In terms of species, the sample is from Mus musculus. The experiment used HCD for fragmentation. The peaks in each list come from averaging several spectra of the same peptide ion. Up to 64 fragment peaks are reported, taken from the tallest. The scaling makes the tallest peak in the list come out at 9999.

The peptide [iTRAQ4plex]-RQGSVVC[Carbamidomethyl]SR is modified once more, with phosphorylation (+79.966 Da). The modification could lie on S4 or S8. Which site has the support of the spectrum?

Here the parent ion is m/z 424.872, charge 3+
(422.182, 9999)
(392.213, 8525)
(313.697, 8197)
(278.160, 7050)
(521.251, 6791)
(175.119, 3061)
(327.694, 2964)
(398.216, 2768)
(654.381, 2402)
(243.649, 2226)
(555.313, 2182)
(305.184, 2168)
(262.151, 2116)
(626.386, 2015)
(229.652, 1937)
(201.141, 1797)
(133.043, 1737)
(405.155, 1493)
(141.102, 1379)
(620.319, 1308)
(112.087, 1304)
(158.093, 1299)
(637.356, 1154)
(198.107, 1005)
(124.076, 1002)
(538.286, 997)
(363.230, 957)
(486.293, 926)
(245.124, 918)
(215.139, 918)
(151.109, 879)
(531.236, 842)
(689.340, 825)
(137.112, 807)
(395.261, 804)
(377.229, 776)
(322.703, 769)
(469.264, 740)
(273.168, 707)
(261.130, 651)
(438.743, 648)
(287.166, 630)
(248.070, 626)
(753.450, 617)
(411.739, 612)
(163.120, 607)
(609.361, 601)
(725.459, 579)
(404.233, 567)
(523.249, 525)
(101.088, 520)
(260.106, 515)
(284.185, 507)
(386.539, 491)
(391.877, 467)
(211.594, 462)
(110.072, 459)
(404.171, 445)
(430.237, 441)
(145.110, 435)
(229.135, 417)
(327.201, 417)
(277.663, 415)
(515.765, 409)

The evidence from y2 at 262.151, y3 at 422.182 and y4 at 521.251 fits S4 and not S8. The site is S4, that is, [iTRAQ4plex]-RQGS[Phospho]VVC[Carbamidomethyl]SR.

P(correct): 99%
Fragment annotation: 112.09 -> imm. R-NH3, 133.04 -> imm. C(cam), 145.11 -> intact tag, 151.11 -> b1 2+, 158.09 -> y1-NH3, 175.12 -> y1, 211.59 -> y3 2+, 215.14 -> b2 2+, 243.65 -> b3 2+, 245.12 -> y2-NH3, 248.07 -> C[Carbamidomethyl]S internal, 260.11 -> VC[Carbamidomethyl] internal, 261.13 -> y4 2+, 262.15 -> y2, 278.16 -> b4-H3PO4 2+, 327.69 -> b5-H3PO4 2+, 377.23 -> b6-H3PO4 2+, 392.21 -> precursor-H3PO4 3+, 404.17 -> y3-H2O, 405.16 -> y3-NH3, 422.18 -> y3, 469.26 -> b3-NH3, 486.29 -> b3, 521.25 -> y4, 555.31 -> b4-H3PO4, 620.32 -> y5, 654.38 -> b5-H3PO4, 689.34 -> y6-H3PO4, 753.45 -> b6-H3PO4